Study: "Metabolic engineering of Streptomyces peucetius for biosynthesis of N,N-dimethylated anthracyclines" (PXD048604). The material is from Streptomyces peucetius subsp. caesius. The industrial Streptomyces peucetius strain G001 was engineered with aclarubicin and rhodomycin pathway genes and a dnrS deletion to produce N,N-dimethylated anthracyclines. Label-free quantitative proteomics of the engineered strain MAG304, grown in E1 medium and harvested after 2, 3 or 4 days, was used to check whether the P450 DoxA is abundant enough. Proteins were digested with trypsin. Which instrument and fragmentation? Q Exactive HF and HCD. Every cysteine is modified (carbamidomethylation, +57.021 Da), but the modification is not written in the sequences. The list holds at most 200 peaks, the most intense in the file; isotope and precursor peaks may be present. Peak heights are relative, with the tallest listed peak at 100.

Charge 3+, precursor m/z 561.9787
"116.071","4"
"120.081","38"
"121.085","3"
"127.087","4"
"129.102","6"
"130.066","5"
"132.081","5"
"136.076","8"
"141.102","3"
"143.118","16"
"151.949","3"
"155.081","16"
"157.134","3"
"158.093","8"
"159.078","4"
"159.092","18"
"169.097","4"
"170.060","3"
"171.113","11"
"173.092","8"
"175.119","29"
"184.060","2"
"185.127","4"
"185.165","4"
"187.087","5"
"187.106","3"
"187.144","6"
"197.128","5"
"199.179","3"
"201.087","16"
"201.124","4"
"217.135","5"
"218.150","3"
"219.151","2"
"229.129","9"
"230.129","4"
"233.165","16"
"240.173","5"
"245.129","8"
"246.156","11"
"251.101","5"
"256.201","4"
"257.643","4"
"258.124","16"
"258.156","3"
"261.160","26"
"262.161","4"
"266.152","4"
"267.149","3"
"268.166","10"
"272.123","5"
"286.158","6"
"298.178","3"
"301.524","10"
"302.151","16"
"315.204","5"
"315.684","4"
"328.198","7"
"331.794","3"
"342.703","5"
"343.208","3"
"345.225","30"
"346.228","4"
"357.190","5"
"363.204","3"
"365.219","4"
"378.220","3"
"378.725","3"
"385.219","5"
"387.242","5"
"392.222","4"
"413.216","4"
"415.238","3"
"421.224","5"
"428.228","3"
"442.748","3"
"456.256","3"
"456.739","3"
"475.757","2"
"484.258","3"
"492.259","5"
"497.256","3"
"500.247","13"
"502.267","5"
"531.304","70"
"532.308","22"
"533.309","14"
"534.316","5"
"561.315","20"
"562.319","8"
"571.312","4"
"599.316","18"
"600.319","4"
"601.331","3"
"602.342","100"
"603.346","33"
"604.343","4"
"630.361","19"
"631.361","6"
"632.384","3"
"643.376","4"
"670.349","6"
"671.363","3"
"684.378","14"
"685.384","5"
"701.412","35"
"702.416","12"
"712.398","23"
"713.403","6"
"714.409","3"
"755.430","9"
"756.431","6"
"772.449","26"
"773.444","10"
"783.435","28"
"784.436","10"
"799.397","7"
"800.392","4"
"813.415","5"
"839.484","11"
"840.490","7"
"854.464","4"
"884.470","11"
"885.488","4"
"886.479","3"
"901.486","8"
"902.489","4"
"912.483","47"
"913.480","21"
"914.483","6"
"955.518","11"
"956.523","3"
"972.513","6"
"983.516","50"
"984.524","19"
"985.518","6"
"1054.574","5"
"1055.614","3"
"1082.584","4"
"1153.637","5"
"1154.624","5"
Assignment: VERDVLAEAVAWVAR
Confidence in the match: 99%
Modified residues: none
Calculated monoisotopic mass: 1682.9104 Da
Error: +2.3 ppm
Intensity explained: 65%
Bond coverage: 12 of 14
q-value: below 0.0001
Source protein: Beta sliding clamp (dnaN, A0ABY6IBE1)
Protein positions: 5-19
Organism: Streptomyces peucetius
Neutral mass: 1682.914 Da
Interpreted peaks:
175.119 y1
246.156 y2
345.225 y3
531.304 y4
266.152 y4^2+
602.342 y5
701.412 y6
772.449 y7
901.486 y8
385.219 b3
500.247 b4
599.316 b5
712.398 b6
783.435 b7
392.222 b7^2+
912.483 b8
456.739 b8^2+
983.516 b9
492.259 b9^2+
1082.584 b10
670.349 b12^2+
158.093 y1-NH3
229.129 y2-NH3
328.198 y3-NH3
257.643 y4-NH3^2+
684.378 y6-NH3
755.430 y7-NH3
884.470 y8-NH3
201.124 a2
955.518 a9
143.118 int(AV-CO)
157.134 int(LA-CO)
171.113 int(AV)
173.092 int(AE-CO)
185.127 int(LA)
201.087 int(AE)
230.129 int(AW-CO)
258.124 int(AW)
272.123 int(AEA)
286.158 int(WV)
357.190 int(VAW)
428.228 int(AVAW)
159.092 imm(W)
346.228 y3 iso1
532.308 y4 iso1
533.309 y4 iso2
534.316 y4 iso3
600.319 b5 iso1
603.346 y5 iso1
685.384 y6-NH3 iso1
702.416 y6 iso1
713.403 b6 iso1
714.409 b6 iso2
756.431 y7-NH3 iso1
784.436 b7 iso1
902.489 y8 iso1
913.480 b8 iso1
914.483 b8 iso2
956.523 a9 iso1
984.524 b9 iso1